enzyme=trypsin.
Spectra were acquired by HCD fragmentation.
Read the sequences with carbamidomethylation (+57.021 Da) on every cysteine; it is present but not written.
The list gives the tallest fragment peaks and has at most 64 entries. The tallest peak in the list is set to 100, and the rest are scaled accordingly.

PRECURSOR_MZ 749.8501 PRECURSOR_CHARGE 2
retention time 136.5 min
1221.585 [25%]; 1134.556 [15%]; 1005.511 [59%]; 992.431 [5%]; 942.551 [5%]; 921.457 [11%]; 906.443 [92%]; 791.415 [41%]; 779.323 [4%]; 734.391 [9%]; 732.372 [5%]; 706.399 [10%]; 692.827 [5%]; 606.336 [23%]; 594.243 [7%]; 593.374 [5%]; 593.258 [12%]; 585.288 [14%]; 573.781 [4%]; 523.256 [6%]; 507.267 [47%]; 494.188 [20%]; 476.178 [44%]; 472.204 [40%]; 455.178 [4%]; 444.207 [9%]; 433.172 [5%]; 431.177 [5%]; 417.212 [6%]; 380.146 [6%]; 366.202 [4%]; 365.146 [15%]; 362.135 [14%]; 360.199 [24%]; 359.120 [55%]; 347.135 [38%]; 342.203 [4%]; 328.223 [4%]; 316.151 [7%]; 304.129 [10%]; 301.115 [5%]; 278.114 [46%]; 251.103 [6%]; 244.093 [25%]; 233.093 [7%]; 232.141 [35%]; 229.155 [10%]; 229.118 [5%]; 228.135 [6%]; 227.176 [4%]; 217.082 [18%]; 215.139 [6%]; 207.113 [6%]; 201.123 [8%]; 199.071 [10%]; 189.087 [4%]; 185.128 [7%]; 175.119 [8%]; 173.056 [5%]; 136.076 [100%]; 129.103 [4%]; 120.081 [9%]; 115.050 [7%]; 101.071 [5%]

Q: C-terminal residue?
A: Arginine (R).

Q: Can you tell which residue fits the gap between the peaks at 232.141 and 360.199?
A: It works out to 128.058, which fits glutamine (Q) (residue mass 128.059).

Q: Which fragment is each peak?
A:
y1	175.119
y2	232.141
y3	360.199
y4	507.267
y5	606.336
y6	734.391
y7	791.415
y8	906.443
y9	1005.511
y10	1134.556
y11	1221.585
y12(2+)	692.827
b1	115.050
b2	278.114
b3	365.146
b4	494.188
b5	593.258
b9	992.431
b3-H2O	347.135
b4-H2O	476.178
internal-DG	173.056
internal-SE-CO	189.087
internal-SE-H2O	199.071
internal-EV-CO	201.123
internal-SE	217.082
internal-QV	228.135
internal-EV	229.118
internal-YS-H2O	233.093
internal-YS	251.103
internal-DGQ	301.115
internal-SEV	316.151
internal-YSE-H2O	362.135
internal-YSE	380.146
internal-SEVD	431.177
imm. Q	101.071
imm. F	120.081
imm. Y	136.076

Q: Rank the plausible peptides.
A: [Carbamyl]-AYSEVDGQVFQGR
Confidence in the match: 0.99

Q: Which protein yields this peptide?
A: Probable RNA-binding protein 19 (RBM19, Q9Y4C8), residues 459 to 471.

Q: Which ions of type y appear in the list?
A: y1, y2, y3, y4, y5, y6, y7, y8, y9, y10, y11 and y12.